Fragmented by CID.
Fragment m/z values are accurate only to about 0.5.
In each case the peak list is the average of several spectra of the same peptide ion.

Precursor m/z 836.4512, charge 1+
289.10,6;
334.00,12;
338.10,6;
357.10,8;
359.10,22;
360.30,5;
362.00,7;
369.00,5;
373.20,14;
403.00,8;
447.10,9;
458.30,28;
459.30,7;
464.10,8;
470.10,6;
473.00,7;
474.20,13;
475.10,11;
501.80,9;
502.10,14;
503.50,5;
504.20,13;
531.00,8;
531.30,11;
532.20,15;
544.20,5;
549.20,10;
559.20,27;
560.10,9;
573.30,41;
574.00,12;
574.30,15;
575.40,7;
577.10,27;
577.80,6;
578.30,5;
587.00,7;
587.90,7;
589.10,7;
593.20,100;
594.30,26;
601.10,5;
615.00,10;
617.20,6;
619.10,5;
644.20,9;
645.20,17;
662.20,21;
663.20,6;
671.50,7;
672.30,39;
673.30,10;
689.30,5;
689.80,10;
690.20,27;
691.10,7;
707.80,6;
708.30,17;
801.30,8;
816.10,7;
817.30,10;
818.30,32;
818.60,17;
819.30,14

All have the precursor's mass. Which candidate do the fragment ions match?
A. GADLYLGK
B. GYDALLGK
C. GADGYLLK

GADGYLLK (C).

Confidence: 99%
Labelled peaks:
373.20  y3
464.10  b5
559.20  b6-H2O
560.10  b6-H2O+i
577.10  b6
593.20  y5
594.30  y5+i
662.20  a7
672.30  b7-H2O
673.30  b7-H2O+i
690.20  b7
691.10  b7+i
708.30  y6
818.30  parent-H2O